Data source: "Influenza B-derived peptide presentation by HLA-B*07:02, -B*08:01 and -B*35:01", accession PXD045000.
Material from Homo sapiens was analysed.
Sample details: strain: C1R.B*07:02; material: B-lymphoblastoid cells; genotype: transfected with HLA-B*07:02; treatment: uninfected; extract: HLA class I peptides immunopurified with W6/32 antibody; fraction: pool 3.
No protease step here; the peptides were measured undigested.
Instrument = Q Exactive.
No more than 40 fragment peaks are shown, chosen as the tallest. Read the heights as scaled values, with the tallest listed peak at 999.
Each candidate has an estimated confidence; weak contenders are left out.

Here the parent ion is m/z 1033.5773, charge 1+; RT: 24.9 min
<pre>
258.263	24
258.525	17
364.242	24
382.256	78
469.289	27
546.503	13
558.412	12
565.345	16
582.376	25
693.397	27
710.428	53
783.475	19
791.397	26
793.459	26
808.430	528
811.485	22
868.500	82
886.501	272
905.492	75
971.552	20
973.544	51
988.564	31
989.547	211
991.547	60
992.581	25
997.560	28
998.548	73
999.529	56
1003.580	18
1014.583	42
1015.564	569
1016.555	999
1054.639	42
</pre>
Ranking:
1) KPRSLQTGF | 0.99
Chemical formula: C46H76N14O13
Calculated mass: 1032.5716 Da
Precursor error: -1.6 ppm
Protein: RNA-binding protein 38 (RBM38, Q9H0Z9)
Location: 114-122
Protein's organism: Homo sapiens
Residues the ladder does not order: none
Fragment ions:
808.430: y7
905.492: y8
382.256: b3
469.289: b4
582.376: b5
710.428: b6
811.485: b7
868.500: b8
791.397: y7-NH3
565.345: b5-NH3
693.397: b6-NH3
793.459: b7-H2O
1015.564: p-H2O
1016.555: p-NH3